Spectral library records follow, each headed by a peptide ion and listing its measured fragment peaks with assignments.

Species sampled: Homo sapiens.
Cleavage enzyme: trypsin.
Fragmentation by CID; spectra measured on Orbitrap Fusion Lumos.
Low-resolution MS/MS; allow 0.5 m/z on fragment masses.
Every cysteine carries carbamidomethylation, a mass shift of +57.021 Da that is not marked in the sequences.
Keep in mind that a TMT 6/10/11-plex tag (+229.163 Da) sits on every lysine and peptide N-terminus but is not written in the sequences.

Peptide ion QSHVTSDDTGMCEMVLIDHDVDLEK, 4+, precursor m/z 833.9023
277.8, 11%
291.8, 15% b3(2+)
341.4, 16% b4(2+)
376.3, 15% y1
382.9, 10%
391.8, 19% b5(2+)
445.3, 10% b2
492.8, 20% b7(2+)
505.3, 18% y2
542.9, 19% y7(2+)
550.6, 52% b8(2+)
582.4, 40% b3
583.3, 16% b3 M+1
592.0, 19%
600.7, 29%
618.5, 39% y3
619.5, 10% y3 M+1
620.6, 34%
629.5, 52% b10(2+)
657.1, 15% y9(2+)
681.4, 31% b4
682.5, 8% b4 M+1
695.1, 24% b11(2+)
706.4, 10%
713.7, 30% y10(2+)
733.5, 25% y4
763.2, 21% y11(2+)
771.0, 17%
775.1, 16% b12(2+)
812.8, 10%
825.2, 15%
839.7, 11% b13(2+)
867.9, 11%
893.0, 13% y13(2+)
893.7, 28%
900.2, 12%
905.0, 22% b14(2+)
906.1, 46% b22(3+)
947.7, 14% y6
954.8, 35% b15(2+)
960.6, 9%
971.6, 9%
973.3, 80% y14(2+)
974.3, 9%
1011.2, 16% b16(2+)
1028.2, 10%
1038.8, 35% y15(2+)
1039.6, 10%
1067.4, 100% y16(2+) or b17(2+)
1068.1, 24%
1084.6, 8% y7
1117.9, 55% y17(2+)
1118.6, 14%
1175.5, 48% y18(2+)
1199.7, 18% y8
1200.7, 11%
1232.9, 27% y19(2+)
1267.7, 10%
1276.5, 43% y20(2+)
1277.2, 10%
1317.9, 13%
1327.0, 64% y21(2+)
1327.7, 17%
1358.6, 8% b22(2+)
Certainty: 0.99